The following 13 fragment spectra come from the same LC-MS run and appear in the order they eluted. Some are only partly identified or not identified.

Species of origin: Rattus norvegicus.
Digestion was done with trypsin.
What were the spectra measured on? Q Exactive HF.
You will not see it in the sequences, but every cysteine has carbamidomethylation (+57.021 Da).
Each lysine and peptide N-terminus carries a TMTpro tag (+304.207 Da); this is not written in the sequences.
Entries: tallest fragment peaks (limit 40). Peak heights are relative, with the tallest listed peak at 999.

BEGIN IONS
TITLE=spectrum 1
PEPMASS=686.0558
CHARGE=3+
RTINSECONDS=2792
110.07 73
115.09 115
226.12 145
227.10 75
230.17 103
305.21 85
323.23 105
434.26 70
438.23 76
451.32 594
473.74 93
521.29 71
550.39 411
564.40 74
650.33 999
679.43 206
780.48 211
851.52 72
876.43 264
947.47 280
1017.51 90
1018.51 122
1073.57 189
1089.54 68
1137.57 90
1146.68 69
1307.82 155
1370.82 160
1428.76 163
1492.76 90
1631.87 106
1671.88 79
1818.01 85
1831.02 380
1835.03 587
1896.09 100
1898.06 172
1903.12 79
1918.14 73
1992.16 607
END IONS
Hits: {"MM(ox)RPVSDQVQIK": 0.45, "M(ox)MRPVSDQVQIK": 0.30}
Assigned peaks, taking the likeliest candidate:
y1: 451.32
y2: 564.40
b7: 1137.57
b10: 1492.76
b7-CH4SO: 1073.57
b10-CH4SO: 1428.76
whole tag: 305.21
Probably co-isolated: ESEPQAAADATEVK [z=3] - b2 521.29, y2 550.39, b3 650.33, y3 679.43, y4 780.48, y5 851.52

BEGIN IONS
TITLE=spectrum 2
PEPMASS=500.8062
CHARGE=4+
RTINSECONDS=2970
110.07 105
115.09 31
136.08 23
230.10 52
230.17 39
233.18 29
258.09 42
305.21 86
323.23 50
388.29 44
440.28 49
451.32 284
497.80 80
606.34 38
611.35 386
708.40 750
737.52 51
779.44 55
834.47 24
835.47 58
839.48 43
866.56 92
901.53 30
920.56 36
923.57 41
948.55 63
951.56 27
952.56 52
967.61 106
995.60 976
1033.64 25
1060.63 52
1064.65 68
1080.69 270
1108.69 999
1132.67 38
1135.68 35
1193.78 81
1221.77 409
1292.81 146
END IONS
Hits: {"KEEIIAPCK": 0.99}
Order not fixed by the main ion series: none
Assigned peaks:
y1: 451.32
y2: 611.35
y3: 708.40
y4: 779.44
b1: 737.52
b2: 866.56
b3: 995.60
b4: 1108.69
b5: 1221.77
b6: 1292.81
a3: 967.61
a4: 1080.69
a5: 1193.78
internal PC-CO: 230.10
internal PC: 258.09
whole tag: 305.21

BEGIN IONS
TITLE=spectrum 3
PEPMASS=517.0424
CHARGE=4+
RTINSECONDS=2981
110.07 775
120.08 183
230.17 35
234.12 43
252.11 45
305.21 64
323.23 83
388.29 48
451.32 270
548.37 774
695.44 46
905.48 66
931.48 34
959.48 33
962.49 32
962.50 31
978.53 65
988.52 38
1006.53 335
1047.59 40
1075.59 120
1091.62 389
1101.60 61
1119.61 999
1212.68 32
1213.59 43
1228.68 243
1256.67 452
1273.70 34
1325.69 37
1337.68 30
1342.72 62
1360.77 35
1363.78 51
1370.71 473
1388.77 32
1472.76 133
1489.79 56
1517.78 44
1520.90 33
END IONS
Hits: {"REWETLHNFPK": 0.99}
Order not fixed by the main ion series: R1-E4
Assigned peaks:
y1: 451.32
y2: 548.37
y3: 695.44
b4: 905.48
b5: 1006.53
b6: 1119.61
b7: 1256.67
b8: 1370.71
b9: 1517.78
b5-H2O: 988.52
b6-H2O: 1101.60
a5: 978.53
a6: 1091.62
a7: 1228.68
a8: 1342.72
a9: 1489.79
internal HN: 252.11
Imm-H: 110.07
Imm-F: 120.08
whole tag: 305.21

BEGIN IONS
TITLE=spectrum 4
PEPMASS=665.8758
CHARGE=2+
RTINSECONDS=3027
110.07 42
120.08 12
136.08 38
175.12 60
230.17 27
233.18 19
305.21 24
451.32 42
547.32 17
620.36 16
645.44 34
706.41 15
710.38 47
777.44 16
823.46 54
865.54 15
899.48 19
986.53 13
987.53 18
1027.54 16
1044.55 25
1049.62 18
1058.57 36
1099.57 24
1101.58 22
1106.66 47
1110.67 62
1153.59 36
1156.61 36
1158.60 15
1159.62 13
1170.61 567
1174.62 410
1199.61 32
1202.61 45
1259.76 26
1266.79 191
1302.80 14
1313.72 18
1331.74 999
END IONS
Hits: {"QNYLYAVR": 0.90}
Order not fixed by the main ion series: Q1-N2, A6-V7
Assigned peaks:
y1: 175.12
b2: 547.32
b3: 710.38
b4: 823.46
b5: 986.53
Imm-Y: 136.08
whole tag: 305.21

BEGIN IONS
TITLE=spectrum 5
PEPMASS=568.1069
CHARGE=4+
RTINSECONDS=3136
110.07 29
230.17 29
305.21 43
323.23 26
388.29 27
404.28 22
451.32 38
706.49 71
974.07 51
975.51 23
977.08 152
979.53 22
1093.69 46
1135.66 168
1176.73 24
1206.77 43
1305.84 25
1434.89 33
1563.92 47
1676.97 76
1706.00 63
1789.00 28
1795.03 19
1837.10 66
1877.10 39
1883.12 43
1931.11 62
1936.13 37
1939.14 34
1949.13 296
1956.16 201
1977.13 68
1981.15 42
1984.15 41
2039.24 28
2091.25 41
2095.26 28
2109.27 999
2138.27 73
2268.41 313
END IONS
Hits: {"VKQELVEEVRK": 0.90}
Order not fixed by the main ion series: K2-E4, V9-R10
Assigned peaks:
y1: 451.32
y3: 706.49
y7: 1176.73
b1: 404.28
b4: 1093.69
b5: 1206.77
b6: 1305.84
b7: 1434.89
b8: 1563.92
whole tag: 305.21

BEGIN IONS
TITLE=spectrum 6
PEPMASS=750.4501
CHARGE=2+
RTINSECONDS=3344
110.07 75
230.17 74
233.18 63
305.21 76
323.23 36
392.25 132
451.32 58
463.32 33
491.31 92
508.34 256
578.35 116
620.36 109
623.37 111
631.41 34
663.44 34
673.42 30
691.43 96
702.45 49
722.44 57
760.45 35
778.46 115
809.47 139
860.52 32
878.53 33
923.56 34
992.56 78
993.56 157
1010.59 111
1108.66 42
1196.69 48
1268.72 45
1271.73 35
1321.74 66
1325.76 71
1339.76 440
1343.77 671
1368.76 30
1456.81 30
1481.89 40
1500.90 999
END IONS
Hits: {"SVSLSVDGK": 0.99}
Order not fixed by the main ion series: none
Assigned peaks:
y1: 451.32
y2: 508.34
y3: 623.37
y4: 722.44
y5: 809.47
y8: 1108.66
b1: 392.25
b2: 491.31
b3: 578.35
b4: 691.43
b5: 778.46
b7: 992.56
b4-H2O: 673.42
b5-H2O: 760.45
a2: 463.32
a4: 663.44
whole tag: 305.21

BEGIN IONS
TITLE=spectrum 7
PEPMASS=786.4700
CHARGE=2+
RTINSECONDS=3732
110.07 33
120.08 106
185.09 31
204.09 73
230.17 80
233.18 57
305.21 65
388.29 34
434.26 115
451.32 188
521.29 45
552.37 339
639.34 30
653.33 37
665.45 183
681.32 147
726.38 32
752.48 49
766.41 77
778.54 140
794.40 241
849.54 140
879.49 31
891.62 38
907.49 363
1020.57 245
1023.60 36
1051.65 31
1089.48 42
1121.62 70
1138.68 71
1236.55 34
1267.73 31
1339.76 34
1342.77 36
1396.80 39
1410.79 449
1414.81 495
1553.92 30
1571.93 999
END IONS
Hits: {"ESCILITK": 0.99}
Order not fixed by the main ion series: none
Assigned peaks:
y1: 451.32
y2: 552.37
y3: 665.45
y4: 778.54
y5: 891.62
y6: 1051.65
y7: 1138.68
b1: 434.26
b2: 521.29
b3: 681.32
b4: 794.40
b5: 907.49
b6: 1020.57
b7: 1121.62
a3: 653.33
a4: 766.41
a5: 879.49
p: 1571.93
whole tag: 305.21

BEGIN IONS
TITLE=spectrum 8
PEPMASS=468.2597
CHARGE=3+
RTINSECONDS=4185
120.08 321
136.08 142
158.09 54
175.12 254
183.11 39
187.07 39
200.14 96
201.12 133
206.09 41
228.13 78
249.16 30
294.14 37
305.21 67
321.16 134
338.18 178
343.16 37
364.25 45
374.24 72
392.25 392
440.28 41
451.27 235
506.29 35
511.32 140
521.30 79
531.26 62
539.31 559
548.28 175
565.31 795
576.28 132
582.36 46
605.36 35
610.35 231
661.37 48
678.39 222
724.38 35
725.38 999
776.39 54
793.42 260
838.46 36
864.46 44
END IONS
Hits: {"SFADINLYR": 0.99}
Order not fixed by the main ion series: none
Assigned peaks:
y1: 175.12
y2: 338.18
y3: 451.27
y4: 565.31
y5: 678.39
y6: 793.42
y7: 864.46
b1: 392.25
b2: 539.31
b3: 610.35
b4: 725.38
b5: 838.46
y1-NH3: 158.09
y2-NH3: 321.16
y4-NH3: 548.28
y5-NH3: 661.37
y6-NH3: 776.39
b2-H2O: 521.30
a1: 364.25
a2: 511.32
a3: 582.36
internal AD: 187.07
internal IN-CO: 200.14
internal IN: 228.13
internal DIN: 343.16
Imm-F: 120.08
Imm-Y: 136.08
whole tag: 305.21

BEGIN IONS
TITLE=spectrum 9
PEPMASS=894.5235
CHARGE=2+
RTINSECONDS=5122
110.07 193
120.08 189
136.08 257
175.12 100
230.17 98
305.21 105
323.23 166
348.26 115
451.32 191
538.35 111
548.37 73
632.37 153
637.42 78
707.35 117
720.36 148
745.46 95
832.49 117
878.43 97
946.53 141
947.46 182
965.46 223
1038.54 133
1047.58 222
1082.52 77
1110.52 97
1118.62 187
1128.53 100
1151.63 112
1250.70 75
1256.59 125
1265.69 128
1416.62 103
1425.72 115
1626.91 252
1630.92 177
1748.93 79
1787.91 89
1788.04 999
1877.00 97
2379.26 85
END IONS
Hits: {"TEGDIFAIVSK": 0.99}
Order not fixed by the main ion series: T1-D4, I5-A7
Assigned peaks:
y1: 451.32
y2: 538.35
y3: 637.42
b4: 707.35
b7: 1038.54
b8: 1151.63
b9: 1250.70
p: 1788.04
Imm-F: 120.08
whole tag: 305.21

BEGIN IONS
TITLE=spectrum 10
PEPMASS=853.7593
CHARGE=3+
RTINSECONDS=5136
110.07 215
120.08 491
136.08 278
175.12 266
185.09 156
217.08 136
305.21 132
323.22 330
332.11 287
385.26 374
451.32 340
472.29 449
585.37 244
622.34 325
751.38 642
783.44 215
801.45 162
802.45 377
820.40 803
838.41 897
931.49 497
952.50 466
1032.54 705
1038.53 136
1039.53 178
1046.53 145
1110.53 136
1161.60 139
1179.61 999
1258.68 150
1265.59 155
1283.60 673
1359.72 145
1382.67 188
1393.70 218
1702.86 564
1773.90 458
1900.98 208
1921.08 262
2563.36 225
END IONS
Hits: {"STEESLSEDVFTESELSPIR": 0.90}
Order not fixed by the main ion series: S1-E3, L6-S7, E8-E13, S14-E15, P18-I19
Assigned peaks:
y1: 175.12
y3: 385.26
y4: 472.29
y5: 585.37
y7: 801.45
b3: 622.34
b4: 751.38
b5: 838.41
b7: 1038.53
y7-H2O: 783.44
b5-H2O: 820.40
internal SED: 332.11
Imm-F: 120.08
whole tag: 305.21

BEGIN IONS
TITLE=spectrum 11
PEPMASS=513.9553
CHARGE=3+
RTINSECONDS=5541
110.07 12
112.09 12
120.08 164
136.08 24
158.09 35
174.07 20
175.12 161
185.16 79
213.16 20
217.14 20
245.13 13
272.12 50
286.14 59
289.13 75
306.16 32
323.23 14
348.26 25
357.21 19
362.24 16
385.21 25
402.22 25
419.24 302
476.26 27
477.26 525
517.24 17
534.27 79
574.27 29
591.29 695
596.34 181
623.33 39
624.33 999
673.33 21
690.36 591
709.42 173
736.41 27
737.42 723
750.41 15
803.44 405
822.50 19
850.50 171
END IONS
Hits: {"GDFILVGDLMR": 0.99}
Order not fixed by the main ion series: none
Assigned peaks:
y1: 175.12
y2: 306.16
y3: 419.24
y4: 534.27
y5: 591.29
y6: 690.36
y7: 803.44
b1: 362.24
b2: 477.26
b3: 624.33
b4: 737.42
b5: 850.50
y1-NH3: 158.09
y2-NH3: 289.13
y3-NH3: 402.22
y4-NH3: 517.24
y5-NH3: 574.27
y6-NH3: 673.33
a3: 596.34
a4: 709.42
a5: 822.50
internal LV-CO: 185.16
internal LV: 213.16
internal LM-CO: 217.14
internal LM: 245.13
internal VGD: 272.12
internal GDL: 286.14
internal LVGD: 385.21
Imm-R-NH3: 112.09
Imm-F: 120.08

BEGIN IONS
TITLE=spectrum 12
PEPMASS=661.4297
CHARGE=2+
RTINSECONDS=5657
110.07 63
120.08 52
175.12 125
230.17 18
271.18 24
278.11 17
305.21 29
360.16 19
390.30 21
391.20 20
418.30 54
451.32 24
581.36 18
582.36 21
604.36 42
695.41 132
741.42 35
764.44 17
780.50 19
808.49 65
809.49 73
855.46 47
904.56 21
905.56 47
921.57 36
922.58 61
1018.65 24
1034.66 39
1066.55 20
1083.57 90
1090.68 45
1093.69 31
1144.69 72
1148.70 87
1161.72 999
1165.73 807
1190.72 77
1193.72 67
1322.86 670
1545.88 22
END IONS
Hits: {"LYNLLLLR": 0.90}
Order not fixed by the main ion series: none
Assigned peaks:
y1: 175.12
y7: 904.56
b1: 418.30
b2: 581.36
b3: 695.41
b4: 808.49
b5: 921.57
b6: 1034.66
y2-NH3: 271.18
a1: 390.30
a4: 780.50
whole tag: 305.21

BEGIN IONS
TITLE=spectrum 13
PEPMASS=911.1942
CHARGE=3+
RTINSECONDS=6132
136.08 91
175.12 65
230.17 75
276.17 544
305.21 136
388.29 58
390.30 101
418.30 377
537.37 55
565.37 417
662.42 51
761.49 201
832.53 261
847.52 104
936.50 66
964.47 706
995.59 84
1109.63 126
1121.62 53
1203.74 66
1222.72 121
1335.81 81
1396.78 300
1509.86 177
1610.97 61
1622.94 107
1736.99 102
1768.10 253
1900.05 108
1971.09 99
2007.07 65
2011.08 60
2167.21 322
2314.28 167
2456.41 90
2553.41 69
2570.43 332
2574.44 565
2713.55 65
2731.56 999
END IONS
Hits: {"LFPVAYNLIKPFLSEDTR": 0.99}
Order not fixed by the main ion series: P11-D16
Assigned peaks:
y1: 175.12
y2: 276.17
y8: 964.47
y9: 1396.78
y10: 1509.86
y11: 1622.94
y12: 1736.99
y13: 1900.05
y14: 1971.09
y16: 2167.21
y17: 2314.28
b1: 418.30
b2: 565.37
b3: 662.42
b4: 761.49
b5: 832.53
b6: 995.59
b7: 1109.63
b8: 1222.72
b9: 1335.81
b10: 1768.10
b16: 2456.41
a1: 390.30
a2: 537.37
p: 2731.56
Imm-Y: 136.08
whole tag: 305.21